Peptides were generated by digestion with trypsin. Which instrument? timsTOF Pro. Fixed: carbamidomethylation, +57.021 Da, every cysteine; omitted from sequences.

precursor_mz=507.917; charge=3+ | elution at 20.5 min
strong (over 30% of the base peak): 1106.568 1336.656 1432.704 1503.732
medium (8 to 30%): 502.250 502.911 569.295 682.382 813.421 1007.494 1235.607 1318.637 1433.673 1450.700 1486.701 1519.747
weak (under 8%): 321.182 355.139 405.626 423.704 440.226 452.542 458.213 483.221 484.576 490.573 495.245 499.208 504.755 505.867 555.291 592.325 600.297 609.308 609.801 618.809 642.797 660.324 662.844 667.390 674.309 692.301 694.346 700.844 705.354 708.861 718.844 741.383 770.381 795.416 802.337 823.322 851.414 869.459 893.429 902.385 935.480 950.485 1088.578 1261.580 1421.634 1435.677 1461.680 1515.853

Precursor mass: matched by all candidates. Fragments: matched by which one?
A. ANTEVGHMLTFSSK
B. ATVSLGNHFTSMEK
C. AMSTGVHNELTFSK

Answer: A

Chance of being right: 0.99
Fragment annotation:
321.18,y3
569.30,y5
682.38,y6
813.42,y7
950.49,y8
1007.49,y9
1106.57,y10
1235.61,y11
1336.66,y12
1450.70,y13
795.42,y7-18
495.25,y9-18^2+
609.31,y11-18^2+
609.80,y11-17^2+
1318.64,y12-18
660.32,y12-17^2+
1432.70,y13-18
1433.67,y13-17
692.30,b7-17
502.25,parent-17^3+